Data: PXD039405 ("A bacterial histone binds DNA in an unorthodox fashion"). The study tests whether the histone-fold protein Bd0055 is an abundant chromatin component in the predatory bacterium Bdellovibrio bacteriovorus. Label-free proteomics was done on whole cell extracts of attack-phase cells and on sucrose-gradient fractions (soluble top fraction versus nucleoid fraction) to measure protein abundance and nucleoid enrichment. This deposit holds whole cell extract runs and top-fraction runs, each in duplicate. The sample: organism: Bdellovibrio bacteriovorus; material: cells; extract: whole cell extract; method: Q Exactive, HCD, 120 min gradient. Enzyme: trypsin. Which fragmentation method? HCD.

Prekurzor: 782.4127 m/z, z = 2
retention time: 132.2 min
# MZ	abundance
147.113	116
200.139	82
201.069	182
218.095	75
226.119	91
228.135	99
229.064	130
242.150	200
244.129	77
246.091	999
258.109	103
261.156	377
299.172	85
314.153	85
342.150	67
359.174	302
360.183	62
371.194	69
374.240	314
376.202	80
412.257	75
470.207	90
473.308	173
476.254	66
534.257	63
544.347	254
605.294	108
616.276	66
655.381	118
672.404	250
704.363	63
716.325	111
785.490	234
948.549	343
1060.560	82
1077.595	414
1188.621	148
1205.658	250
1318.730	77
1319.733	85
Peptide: MNLQEYLQAVINK (almost certain)
Modified residues: none
Elemental formula: C69H114N18O21S
Theoretical neutral mass: 1562.8127 Da
Mass error: -1.2 ppm
Matched intensity: 88%
Backbone bonds with an ion: 11 of 12
Cleavage: one end was not made by the enzyme
Fragment matches: b2 = 246.091, y9 = 1077.595, y2 = 261.156, y8 = 948.549, y3 = 374.240, b3 = 359.174, y5 = 544.347, y6 = 672.404, y10 = 1205.658, y7 = 785.490, LQ internal = 242.150, y4 = 473.308, y10-NH3 = 1188.621, b2-NH3 = 229.064, y6-NH3 = 655.381, y1 = 147.113, QE internal = 258.109, NL internal = 228.135, b4-NH3 = 470.207, QAV internal = 299.172, y11 iso1 = 1319.733, NL-CO internal = 200.139, y9-NH3 = 1060.560, y2-NH3 = 244.129, y11 = 1318.730, LQAV internal = 412.257, a2 = 218.095, LQE internal = 371.194, b3-NH3 = 342.150, YLQA internal = 476.254, b5 = 616.276, LQEY internal = 534.257